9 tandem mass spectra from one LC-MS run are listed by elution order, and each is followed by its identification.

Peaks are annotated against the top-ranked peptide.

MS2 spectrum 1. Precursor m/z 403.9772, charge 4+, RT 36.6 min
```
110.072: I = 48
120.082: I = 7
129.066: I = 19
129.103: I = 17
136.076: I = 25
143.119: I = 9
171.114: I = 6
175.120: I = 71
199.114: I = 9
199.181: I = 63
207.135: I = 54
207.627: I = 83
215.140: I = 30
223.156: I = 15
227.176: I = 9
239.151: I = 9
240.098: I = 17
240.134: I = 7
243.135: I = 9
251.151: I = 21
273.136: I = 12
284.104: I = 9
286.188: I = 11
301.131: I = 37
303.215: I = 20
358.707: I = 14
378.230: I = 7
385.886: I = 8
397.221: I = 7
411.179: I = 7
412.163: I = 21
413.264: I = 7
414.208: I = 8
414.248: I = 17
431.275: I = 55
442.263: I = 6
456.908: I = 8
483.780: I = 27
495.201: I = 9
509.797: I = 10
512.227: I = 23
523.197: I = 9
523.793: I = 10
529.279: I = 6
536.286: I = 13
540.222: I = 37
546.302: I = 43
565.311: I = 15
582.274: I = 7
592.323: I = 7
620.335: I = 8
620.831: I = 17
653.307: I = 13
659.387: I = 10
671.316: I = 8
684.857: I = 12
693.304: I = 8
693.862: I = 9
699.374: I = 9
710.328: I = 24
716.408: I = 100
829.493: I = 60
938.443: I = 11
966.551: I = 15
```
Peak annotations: immonium H at 110.072 | immonium Y at 136.076 | int(LG-CO) at 143.119 | int(LG) at 171.114 | y1 at 175.120 | a2 at 199.181 | y3-NH3²⁺ at 207.627 | int(LE-CO) at 215.140 | int(HL-CO) at 223.156 | b2 at 227.176 | int(LE) at 243.135 | int(HL) at 251.151 | int(YH-CO) at 273.136 | y2-NH3 at 286.188 | int(YH) at 301.131 | y2 at 303.215 | y6²⁺ at 358.707 | y3-H2O at 413.264 | y3-NH3 at 414.248 | y3 at 431.275 | y8²⁺ at 483.780 | y4-NH3 at 529.279 | y4 at 546.302 | y9²⁺ at 565.311 | y10-H2O²⁺ at 620.335 | y10-NH3²⁺ at 620.831 | y5 at 659.387 | y11-H2O²⁺ at 684.857 | y11²⁺ at 693.862 | y6-NH3 at 699.374 | y6 at 716.408 | y7 at 829.493 | y8 at 966.551
Top hit: LLEQYHLGLDQKR [0.99]
Mods: none | Calculated monoisotopic mass: 1611.8733 Da | Explained intensity: 69% | Protein's organism: Homo sapiens | Observed mass: 1611.880 Da

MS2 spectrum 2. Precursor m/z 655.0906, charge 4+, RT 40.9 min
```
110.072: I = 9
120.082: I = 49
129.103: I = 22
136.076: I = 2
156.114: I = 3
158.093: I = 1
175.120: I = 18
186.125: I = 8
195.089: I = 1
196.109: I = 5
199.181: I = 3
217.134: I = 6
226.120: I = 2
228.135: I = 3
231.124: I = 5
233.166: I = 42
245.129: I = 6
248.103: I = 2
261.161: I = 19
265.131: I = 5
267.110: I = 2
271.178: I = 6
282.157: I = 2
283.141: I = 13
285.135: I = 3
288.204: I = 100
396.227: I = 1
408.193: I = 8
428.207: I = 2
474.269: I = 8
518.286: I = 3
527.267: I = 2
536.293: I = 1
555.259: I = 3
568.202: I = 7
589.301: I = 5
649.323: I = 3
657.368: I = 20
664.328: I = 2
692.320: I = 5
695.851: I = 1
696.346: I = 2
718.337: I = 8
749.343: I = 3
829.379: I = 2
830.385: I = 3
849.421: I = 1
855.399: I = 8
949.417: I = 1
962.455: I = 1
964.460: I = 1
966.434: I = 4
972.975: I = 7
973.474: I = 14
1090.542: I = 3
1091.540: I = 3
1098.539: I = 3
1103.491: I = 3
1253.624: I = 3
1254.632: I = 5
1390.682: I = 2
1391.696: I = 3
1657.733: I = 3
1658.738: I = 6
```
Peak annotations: immonium H at 110.072 | immonium F at 120.082 | immonium Y at 136.076 | y1-NH3 at 158.093 | y1 at 175.120 | int(GK) at 186.125 | int(HG) at 195.089 | int(PF-CO) at 217.134 | int(IN) at 228.135 | a2 at 233.166 | int(PF) at 245.129 | b2 at 261.161 | int(HE) at 267.110 | y2-NH3 at 271.178 | int(FH) at 285.135 | y2 at 288.204 | int(PFY) at 408.193 | y7²⁺ at 428.207 | y4 at 474.269 | int(KPFY) at 536.293 | int(PFYF) at 555.259 | y5 at 589.301 | int(PFYFH) at 692.320 | y12²⁺ at 695.851 | y6 at 718.337 | int(PFYFHG) at 749.343 | y7 at 855.399 | y16-NH3²⁺ at 964.460 | y16²⁺ at 972.975 | y16²⁺ 13C at 973.474 | y11 at 1253.624 | y11 13C at 1254.632 | y12 at 1390.682
Top hit: FLINGKPFYFHGVNKHEDADIR [0.90]
Mods: none | Calculated monoisotopic mass: 2616.3237 Da | Explained intensity: 72% | Protein's organism: Homo sapiens | Observed mass: 2616.333 Da

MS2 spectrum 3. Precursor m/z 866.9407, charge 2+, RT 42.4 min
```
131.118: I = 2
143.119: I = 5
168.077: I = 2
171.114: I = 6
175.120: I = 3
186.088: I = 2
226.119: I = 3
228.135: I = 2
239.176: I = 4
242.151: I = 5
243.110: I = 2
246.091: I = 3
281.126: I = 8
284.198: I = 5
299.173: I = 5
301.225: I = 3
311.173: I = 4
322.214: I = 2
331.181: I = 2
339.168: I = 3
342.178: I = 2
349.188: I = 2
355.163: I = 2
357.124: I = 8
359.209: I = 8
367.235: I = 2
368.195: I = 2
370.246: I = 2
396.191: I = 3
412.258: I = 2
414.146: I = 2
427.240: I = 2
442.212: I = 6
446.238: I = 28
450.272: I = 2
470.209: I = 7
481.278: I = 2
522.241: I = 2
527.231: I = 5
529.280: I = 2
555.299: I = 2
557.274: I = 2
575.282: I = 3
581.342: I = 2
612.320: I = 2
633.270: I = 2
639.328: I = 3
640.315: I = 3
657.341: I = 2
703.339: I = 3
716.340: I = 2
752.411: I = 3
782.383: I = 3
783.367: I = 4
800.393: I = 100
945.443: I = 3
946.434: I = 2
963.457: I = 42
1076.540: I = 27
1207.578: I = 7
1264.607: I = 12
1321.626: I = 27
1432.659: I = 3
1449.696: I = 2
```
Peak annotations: a2 at 143.119 | b2 at 171.114 | y1 at 175.120 | int(QG) at 186.088 | int(PQ) at 226.119 | int(LQ) at 242.151 | int(QGG) at 243.110 | int(GGM) at 246.091 | b3 at 284.198 | int(GLQ) at 299.173 | y3-NH3 at 342.178 | int(PQE) at 355.163 | y3 at 359.209 | b4 at 412.258 | y4 at 446.238 | y5-H2O at 557.274 | y5 at 575.282 | b7-H2O at 639.328 | b7-NH3 at 640.315 | b7 at 657.341 | y6 at 703.339 | y13-H2O²⁺ at 716.340 | b8-H2O at 752.411 | y7-H2O at 782.383 | y7-NH3 at 783.367 | y7 at 800.393 | y8-H2O at 945.443 | y8-NH3 at 946.434 | y8 at 963.457 | y9 at 1076.540 | y10 at 1207.578 | y11 at 1264.607 | y12 at 1321.626 | y13-NH3 at 1432.659 | y13 at 1449.696
Top hit: LGLQGGMLYPQESPSR [0.99]
Mods: none | Calculated monoisotopic mass: 1731.8614 Da | Explained intensity: 79% | Protein's organism: Homo sapiens | Observed mass: 1731.867 Da

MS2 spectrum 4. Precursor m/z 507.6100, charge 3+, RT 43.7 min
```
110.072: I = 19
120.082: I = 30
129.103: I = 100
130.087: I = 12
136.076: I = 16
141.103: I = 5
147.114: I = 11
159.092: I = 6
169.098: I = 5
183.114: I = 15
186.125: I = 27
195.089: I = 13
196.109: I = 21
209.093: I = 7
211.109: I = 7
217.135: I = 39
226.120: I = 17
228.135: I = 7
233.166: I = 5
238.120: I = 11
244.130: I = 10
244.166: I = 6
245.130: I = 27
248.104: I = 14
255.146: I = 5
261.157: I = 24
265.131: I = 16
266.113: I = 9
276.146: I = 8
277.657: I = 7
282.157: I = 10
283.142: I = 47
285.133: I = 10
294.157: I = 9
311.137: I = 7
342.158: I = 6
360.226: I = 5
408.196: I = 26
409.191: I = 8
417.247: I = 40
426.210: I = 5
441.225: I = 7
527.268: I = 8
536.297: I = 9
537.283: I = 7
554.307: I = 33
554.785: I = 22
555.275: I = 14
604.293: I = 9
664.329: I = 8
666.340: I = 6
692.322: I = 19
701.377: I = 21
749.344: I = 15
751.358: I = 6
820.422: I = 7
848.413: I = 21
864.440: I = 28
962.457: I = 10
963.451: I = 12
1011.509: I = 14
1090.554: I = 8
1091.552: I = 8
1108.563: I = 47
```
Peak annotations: immonium H at 110.072 | immonium F at 120.082 | y1-H2O at 129.103 | y1-NH3 at 130.087 | immonium Y at 136.076 | y1 at 147.114 | b2-NH3 at 211.109 | b2 at 228.135 | y2-NH3 at 244.130 | y2 at 261.157 | y5²⁺ at 277.657 | int(HGV) at 294.157 | int(FHG) at 342.158 | y3 at 360.226 | int(PFY) at 408.196 | y4 at 417.247 | int(FHGV) at 441.225 | y5-NH3 at 537.283 | y5 at 554.307 | y9²⁺ at 554.785 | int(PFYFH) at 692.322 | y6 at 701.377 | int(PFYFHG) at 749.344 | y7 at 864.440 | y8 at 1011.509 | y9 at 1108.563
Top hit: INGKPFYFHGVNK [0.90]
Mods: none | Calculated monoisotopic mass: 1519.7936 Da | Explained intensity: 54% | Protein's organism: Homo sapiens | Observed mass: 1519.808 Da

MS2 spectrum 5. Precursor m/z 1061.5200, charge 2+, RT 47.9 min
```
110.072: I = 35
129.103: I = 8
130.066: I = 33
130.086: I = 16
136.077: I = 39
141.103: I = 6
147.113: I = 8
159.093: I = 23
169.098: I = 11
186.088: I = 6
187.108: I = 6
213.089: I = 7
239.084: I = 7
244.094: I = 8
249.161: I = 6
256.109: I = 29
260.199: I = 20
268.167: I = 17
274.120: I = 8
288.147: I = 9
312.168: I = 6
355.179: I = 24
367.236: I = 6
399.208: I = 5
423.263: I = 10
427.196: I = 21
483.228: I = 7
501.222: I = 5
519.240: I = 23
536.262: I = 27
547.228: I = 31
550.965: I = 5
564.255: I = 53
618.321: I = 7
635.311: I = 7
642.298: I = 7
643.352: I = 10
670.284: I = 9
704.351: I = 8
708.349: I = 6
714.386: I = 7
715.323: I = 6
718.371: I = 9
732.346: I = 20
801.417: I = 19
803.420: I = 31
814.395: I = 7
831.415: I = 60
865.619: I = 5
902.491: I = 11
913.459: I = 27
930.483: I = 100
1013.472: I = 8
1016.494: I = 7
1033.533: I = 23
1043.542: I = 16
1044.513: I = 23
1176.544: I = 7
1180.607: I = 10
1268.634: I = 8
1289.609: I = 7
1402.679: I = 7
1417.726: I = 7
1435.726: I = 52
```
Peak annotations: immonium H at 110.072 | y1-H2O at 129.103 | y1-NH3 at 130.086 | immonium Y at 136.077 | y1 at 147.113 | immonium W at 159.093 | b2-H2O at 256.109 | y2 at 260.199 | b2 at 274.120 | b3-H2O at 355.179 | y3 at 423.263 | y5 at 643.352 | b6-NH3 at 670.284 | y6 at 714.386 | y13²⁺ at 718.371 | y7 at 801.417 | y9 at 1043.542 | y10 at 1180.607 | y13-H2O at 1417.726 | y13 at 1435.726
Top hit: WSVANEPASHLESAGYYLK [0.99]
Mods: none | Calculated monoisotopic mass: 2121.0167 Da | Explained intensity: 34% | Protein's organism: Homo sapiens | Observed mass: 2121.025 Da

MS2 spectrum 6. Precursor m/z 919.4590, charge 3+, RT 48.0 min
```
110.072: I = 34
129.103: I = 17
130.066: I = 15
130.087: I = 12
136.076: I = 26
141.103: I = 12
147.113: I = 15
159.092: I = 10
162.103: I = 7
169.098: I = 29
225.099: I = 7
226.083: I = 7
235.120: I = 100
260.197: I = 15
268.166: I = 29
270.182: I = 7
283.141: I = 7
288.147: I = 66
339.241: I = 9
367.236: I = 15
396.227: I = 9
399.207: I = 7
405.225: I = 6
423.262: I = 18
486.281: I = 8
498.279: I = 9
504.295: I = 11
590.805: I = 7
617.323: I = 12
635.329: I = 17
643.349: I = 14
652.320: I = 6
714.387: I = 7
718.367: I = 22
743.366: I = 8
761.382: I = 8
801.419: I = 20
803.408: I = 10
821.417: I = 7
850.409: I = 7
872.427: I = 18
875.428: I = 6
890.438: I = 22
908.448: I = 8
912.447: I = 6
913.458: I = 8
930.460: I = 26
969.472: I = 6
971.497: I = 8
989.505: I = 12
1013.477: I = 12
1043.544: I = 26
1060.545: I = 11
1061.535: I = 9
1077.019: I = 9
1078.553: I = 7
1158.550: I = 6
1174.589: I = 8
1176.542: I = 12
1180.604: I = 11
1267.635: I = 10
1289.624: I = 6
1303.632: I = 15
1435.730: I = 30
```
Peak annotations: immonium H at 110.072 | y1-H2O at 129.103 | y1-NH3 at 130.087 | immonium Y at 136.076 | int(PA-CO) at 141.103 | y1 at 147.113 | immonium W at 159.092 | int(PA) at 169.098 | int(SH) at 225.099 | b2 at 235.120 | y2 at 260.197 | int(PAV) at 268.166 | int(AVV) at 270.182 | b3-H2O at 288.147 | int(PAVV) at 367.236 | b4 at 405.225 | y3 at 423.262 | b5-H2O at 486.281 | int(PAVVM) at 498.279 | b5 at 504.295 | y10²⁺ at 590.805 | b6-H2O at 617.323 | y5 at 643.349 | b12-H2O²⁺ at 652.320 | y6 at 714.387 | y13²⁺ at 718.367 | y7 at 801.419 | b7-H2O at 803.408 | b7 at 821.417 | y16²⁺ at 875.428 | b8-H2O at 890.438 | b8 at 908.448 | y8-H2O at 912.447 | precursor-H2O³⁺ at 913.458 | y8 at 930.460 | b18-H2O²⁺ at 969.472 | b9-H2O at 989.505 | b19-NH3²⁺ at 1013.477 | y9 at 1043.544 | b10-H2O at 1060.545 | b21-H2O²⁺ at 1077.019 | b10 at 1078.553 | b22-H2O²⁺ at 1158.550 | b11-H2O at 1174.589 | y10 at 1180.604 | y11 at 1267.635 | b12-H2O at 1303.632 | y13 at 1435.730
Top hit: HPAVVMWSVANEPASHLESAGYYLK [0.99]
Mods: none | Calculated monoisotopic mass: 2755.3428 Da | Explained intensity: 84% | Protein's organism: Homo sapiens | Observed mass: 2755.355 Da

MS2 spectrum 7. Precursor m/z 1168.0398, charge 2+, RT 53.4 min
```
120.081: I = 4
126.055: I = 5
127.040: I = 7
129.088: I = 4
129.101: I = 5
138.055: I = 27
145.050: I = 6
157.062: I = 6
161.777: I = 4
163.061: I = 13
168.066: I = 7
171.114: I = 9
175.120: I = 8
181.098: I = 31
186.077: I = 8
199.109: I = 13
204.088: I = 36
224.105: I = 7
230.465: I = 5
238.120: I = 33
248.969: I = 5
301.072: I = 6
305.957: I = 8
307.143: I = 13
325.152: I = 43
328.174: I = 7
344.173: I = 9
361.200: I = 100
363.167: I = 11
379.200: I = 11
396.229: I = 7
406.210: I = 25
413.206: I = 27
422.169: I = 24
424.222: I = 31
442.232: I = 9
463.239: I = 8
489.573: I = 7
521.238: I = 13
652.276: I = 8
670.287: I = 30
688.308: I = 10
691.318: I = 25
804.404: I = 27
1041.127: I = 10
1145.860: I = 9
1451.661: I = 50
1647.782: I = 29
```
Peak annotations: immonium F at 120.081 | int(PT-CO) at 171.114 | y1 at 175.120 | int(PT-H2O) at 181.098 | int(PT) at 199.109 | b3-H2O at 224.105 | b4-H2O at 325.152 | y2-NH3 at 344.173 | y2 at 361.200 | int(PTVD) at 413.206 | b5-H2O at 424.222 | b5 at 442.232 | b7-H2O at 670.287 | b7 at 688.308 | y5 at 691.318 | y6 at 804.404 | y12 at 1451.661 | y14 at 1647.782
Top hit: SGPTVDMPVPSSFNDISQDWR [0.90]
Mods: none | Calculated monoisotopic mass: 2334.0587 Da | Explained intensity: 58% | Protein's organism: Homo sapiens | Observed mass: 2334.065 Da

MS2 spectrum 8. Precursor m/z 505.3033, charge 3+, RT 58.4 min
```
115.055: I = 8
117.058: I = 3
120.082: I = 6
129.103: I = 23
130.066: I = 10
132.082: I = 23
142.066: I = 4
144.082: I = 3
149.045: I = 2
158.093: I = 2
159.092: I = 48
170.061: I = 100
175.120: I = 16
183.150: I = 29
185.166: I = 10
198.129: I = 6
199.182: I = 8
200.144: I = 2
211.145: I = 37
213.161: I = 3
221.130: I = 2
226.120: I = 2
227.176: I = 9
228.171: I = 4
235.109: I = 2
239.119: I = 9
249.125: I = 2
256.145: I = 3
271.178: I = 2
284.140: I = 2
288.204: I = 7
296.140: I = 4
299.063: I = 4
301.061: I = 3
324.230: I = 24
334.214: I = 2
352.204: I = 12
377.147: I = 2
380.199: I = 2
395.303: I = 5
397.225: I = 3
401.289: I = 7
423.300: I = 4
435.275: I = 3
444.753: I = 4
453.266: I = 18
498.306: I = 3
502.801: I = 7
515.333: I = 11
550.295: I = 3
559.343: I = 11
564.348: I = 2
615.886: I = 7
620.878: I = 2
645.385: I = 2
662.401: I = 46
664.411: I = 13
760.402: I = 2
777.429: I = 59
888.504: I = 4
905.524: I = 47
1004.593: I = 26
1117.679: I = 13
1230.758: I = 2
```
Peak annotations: immonium F at 120.082 | y1-NH3 at 158.093 | immonium W at 159.092 | y1 at 175.120 | int(PL-CO) at 183.150 | int(LV-CO) at 185.166 | int(LL-CO) at 199.182 | int(PL) at 211.145 | int(LV) at 213.161 | int(LL) at 227.176 | int(VK) at 228.171 | a2 at 256.145 | y2-NH3 at 271.178 | b2 at 284.140 | y2 at 288.204 | int(PLL) at 324.230 | int(DFN) at 377.147 | b3 at 397.225 | y3 at 401.289 | int(PLLV) at 423.300 | y7-NH3²⁺ at 444.753 | y7²⁺ at 453.266 | y4-NH3 at 498.306 | y8²⁺ at 502.801 | y4 at 515.333 | y9²⁺ at 559.343 | y10²⁺ at 615.886 | y5 at 662.401 | y11²⁺ at 664.411 | y6-NH3 at 760.402 | y6 at 777.429 | y7-NH3 at 888.504 | y7 at 905.524 | y8 at 1004.593 | y9 at 1117.679 | y10 at 1230.758
Top hit: WPLLVKDFNLLR [0.99]
Mods: none | Calculated monoisotopic mass: 1512.8817 Da | Explained intensity: 67% | Protein's organism: Homo sapiens | Observed mass: 1512.888 Da

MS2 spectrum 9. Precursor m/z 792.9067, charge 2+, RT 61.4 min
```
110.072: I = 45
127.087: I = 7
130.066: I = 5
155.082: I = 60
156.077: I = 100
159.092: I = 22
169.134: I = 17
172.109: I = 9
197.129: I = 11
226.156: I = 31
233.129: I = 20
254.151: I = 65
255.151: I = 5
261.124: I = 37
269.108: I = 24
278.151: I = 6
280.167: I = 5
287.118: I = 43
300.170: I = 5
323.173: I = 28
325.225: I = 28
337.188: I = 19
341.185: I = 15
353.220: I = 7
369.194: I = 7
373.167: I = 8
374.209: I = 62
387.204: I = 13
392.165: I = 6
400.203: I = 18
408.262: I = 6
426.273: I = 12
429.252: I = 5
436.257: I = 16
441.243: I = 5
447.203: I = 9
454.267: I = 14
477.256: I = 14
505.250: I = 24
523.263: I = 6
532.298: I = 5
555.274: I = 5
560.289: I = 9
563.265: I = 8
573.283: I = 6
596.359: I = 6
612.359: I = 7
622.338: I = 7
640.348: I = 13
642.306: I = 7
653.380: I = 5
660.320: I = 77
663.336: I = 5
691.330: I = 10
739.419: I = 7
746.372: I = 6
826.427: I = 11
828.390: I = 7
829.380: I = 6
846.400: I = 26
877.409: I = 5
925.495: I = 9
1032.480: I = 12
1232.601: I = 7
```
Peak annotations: immonium H at 110.072 | int(PG-CO) at 127.087 | int(PG) at 155.082 | y1 at 156.077 | immonium W at 159.092 | a2 at 169.134 | b2 at 197.129 | a3 at 226.156 | int(PY-CO) at 233.129 | b3 at 254.151 | int(PY) at 261.124 | y2-H2O at 269.108 | y2 at 287.118 | int(LW) at 300.170 | a4 at 325.225 | int(PGVS) at 341.185 | b4 at 353.220 | int(SLW-H2O) at 369.194 | int(WW) at 373.167 | int(PYL) at 374.209 | int(SLW) at 387.204 | y3 at 400.203 | int(WPY) at 447.203 | int(PGVSL) at 454.267 | int(PYLM) at 505.250 | int(WPYL) at 560.289 | y4 at 563.265 | y8²⁺ at 573.283 | int(PGVSLW) at 640.348 | y5 at 660.320 | b7 at 739.419 | y6 at 846.400 | b8 at 925.495 | y7 at 1032.480 | y9 at 1232.601
Top hit: VPGVSLWWPYLMH [0.99]
Mods: none | Calculated monoisotopic mass: 1583.7959 Da | Explained intensity: 78% | Protein's organism: Homo sapiens | Observed mass: 1583.799 Da

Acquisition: Sample origin: Homo sapiens. The experiment used HCD for fragmentation.